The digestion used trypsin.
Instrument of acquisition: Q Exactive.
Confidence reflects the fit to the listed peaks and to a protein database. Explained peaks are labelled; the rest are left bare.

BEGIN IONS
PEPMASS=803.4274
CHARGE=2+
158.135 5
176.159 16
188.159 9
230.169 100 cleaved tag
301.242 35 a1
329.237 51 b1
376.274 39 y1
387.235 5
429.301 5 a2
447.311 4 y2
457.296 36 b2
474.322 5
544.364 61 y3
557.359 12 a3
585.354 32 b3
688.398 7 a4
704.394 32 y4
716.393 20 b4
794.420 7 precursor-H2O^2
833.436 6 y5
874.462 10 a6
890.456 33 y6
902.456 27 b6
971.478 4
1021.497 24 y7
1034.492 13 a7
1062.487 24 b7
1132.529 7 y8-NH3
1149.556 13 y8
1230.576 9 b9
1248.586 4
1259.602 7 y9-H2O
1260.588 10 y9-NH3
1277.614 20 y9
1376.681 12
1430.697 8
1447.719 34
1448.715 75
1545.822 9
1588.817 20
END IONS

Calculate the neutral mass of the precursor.
1604.840 Da, i.e. (m/z − 1.00728) × 2.

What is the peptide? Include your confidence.
(tmt)-VQQMGEC(cam)PAK(tmt) (99%)

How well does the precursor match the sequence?
That is an error of -1.1 ppm, since the calculated m/z is 803.4283.

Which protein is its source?
Kazal-like domain-containing protein (NEMVEDRAFT_v1g113718, A7SCV7), residues 298 to 307.

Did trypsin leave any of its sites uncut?
No, none.